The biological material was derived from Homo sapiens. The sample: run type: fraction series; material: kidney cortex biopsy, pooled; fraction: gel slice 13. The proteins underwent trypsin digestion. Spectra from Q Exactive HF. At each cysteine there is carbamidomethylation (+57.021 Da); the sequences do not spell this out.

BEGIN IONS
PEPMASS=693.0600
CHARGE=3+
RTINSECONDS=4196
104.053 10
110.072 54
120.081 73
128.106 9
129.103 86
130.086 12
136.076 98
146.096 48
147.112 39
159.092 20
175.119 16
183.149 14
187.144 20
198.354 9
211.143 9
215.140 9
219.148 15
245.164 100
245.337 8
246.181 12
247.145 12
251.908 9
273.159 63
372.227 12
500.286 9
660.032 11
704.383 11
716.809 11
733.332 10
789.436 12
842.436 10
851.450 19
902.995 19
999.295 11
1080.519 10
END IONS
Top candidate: (+26)-VFVQKEILDKFTEEVVK
Match probability: 40%
Observed mass: 2076.158 Da
Peak identities: 120.081 (immonium F) | 129.103 (y(1)-H2O+) | 130.086 (y(1)-NH3+) | 147.112 (y(1)+) | 219.148 (internal-FV-CO) | 245.164 (a(2)+) | 246.181 (y(2)+) | 247.145 (internal-FV) | 273.159 (b(2)+) | 372.227 (b(3)+) | 500.286 (b(4)+) | 704.383 (y(6)+) | 789.436 (y(13)++) | 851.450 (y(7)+) | 902.995 (y(15)++)